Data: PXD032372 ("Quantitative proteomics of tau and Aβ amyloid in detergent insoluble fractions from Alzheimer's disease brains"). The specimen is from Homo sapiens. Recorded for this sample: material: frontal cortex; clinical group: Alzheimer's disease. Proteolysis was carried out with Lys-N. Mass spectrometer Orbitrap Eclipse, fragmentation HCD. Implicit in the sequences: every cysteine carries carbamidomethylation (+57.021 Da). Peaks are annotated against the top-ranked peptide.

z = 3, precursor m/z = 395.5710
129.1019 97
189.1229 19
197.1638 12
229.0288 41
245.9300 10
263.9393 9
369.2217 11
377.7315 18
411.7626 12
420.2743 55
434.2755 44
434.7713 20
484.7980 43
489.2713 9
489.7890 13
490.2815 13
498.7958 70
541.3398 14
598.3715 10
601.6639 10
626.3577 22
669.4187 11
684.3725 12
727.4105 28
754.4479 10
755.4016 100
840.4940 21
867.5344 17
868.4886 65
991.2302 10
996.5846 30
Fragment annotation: {"189.1229": "y2 +LG", "754.4479": "b7", "377.7315": "b7^2", "867.5344": "b8 +L", "434.2755": "b8^2", "996.5846": "b9 +E", "498.7958": "b9^2", "369.2217": "b7-NH3^2", "489.7890": "b9-H2O^2", "490.2815": "b9-NH3^2"}
Assignment: KIADRLGLELG
Confidence in the match: 90%
Mods: none | Theoretical neutral mass: 1183.6925 Da | Error: -1.1 ppm | Intensity explained: 29% | Cleavages seen: 3 of 10 | Precursor neutral mass: 1183.691 Da